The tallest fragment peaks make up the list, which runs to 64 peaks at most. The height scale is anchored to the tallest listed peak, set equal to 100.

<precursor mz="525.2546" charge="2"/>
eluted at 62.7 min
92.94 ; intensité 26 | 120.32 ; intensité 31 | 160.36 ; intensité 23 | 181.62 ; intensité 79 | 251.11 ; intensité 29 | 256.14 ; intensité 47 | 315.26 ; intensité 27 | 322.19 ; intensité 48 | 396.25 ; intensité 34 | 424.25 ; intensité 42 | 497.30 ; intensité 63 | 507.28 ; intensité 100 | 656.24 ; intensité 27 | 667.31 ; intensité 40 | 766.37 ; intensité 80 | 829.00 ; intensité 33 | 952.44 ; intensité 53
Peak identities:
y6 766.37
y7 952.44
y2 322.19
a2 256.14
y5 667.31
Peptide matches:
  PWVETDFR [99%]
PTMs: none | Share of listed intensity explained: 34% | Backbone bonds with an ion: 4 of 7 | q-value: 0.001 | Peptide ends: one end was not made by the enzyme | Residues the ladder does not order: E4-D6, F7-R8

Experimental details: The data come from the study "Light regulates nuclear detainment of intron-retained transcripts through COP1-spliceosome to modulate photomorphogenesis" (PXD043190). The sample was obtained from Arabidopsis thaliana. Conditions of this sample: genotype: DCS2 overexpression (YFP tag); treatment: immunoprecipitation bait DCS2 (YFP tag). Digestion protease: trypsin. Instrument: Orbitrap Fusion, HCD.